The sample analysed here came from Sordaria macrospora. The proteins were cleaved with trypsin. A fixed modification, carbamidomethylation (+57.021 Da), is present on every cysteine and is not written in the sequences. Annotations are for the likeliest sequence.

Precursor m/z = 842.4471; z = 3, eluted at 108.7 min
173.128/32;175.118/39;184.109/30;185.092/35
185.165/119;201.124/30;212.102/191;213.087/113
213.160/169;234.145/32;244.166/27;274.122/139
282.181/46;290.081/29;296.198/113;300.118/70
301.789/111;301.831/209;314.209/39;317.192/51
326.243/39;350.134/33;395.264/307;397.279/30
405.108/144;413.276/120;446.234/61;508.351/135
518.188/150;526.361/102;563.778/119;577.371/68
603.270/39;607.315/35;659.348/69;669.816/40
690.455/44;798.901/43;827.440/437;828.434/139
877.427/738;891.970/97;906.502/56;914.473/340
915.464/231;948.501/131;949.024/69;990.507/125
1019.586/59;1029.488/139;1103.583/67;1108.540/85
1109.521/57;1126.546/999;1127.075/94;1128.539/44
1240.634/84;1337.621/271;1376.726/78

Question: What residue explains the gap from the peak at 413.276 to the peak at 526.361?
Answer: Delta = 113.085; match: leucine or isoleucine (L/I) (residue mass 113.084).

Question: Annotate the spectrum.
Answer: 1126.546 -> y11+; 827.440 -> y8+; 914.473 -> y9+; 395.264 -> b4-H2O+; 1337.621 -> y13+; 212.102 -> internal PN; 213.160 -> b2+; 1029.488 -> y10+; 508.351 -> b5-H2O+; 413.276 -> b4+; 185.165 -> a2+; 563.778 -> y11++; 213.087 -> internal DP; 296.198 -> internal LLS-H2O; 526.361 -> b5+; 1108.540 -> y11-H2O+; 300.118 -> internal SDP; 659.348 -> y6+; 446.234 -> y4+; 1109.521 -> y11-NH3+; 317.192 -> y3+; 326.243 -> b3+; 175.118 -> y1+; 314.209 -> internal LLS; 185.092 -> internal SP; 350.134 -> internal FSD; 173.128 -> internal LS-CO; 184.109 -> internal PN-CO; 201.124 -> internal LS

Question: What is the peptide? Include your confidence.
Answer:
  VLLSIISLFSDPNPDSPANVEAAR - secure

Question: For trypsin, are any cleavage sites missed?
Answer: None.

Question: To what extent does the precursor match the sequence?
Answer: Against the calculated m/z of 842.4464, the error is +0.9 ppm.

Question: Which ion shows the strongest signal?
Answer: m/z 1126.546 is due to y11+, that is, the last 11 residues (PDSPANVEAAR), charge 1+.

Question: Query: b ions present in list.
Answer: b2, b3, b4 and b5.